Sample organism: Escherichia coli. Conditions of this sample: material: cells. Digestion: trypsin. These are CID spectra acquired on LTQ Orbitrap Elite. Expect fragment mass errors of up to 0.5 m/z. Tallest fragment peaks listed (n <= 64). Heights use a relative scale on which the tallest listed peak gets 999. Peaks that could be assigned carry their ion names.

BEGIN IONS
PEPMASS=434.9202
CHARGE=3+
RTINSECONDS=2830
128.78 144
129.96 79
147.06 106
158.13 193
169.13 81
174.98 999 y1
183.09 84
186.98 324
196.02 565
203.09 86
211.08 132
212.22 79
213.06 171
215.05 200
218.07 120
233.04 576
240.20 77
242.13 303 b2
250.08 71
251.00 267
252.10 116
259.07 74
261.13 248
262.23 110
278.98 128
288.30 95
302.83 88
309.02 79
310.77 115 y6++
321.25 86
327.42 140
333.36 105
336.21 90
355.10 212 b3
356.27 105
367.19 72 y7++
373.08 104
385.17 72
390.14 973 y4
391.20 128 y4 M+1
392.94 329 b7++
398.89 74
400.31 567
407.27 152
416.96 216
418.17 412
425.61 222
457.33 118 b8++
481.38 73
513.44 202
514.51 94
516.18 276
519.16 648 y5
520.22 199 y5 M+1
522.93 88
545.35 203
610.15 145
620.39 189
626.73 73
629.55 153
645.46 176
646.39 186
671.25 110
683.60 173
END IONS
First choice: KIITNLTEGASR, probability 99%
Molecular formula: C55H99N17O19
Monoisotopic mass: 1301.7303 Da
Bond coverage: 7 of 11
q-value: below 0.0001
Protein match: Signal recognition particle receptor FtsY (ftsY, P10121)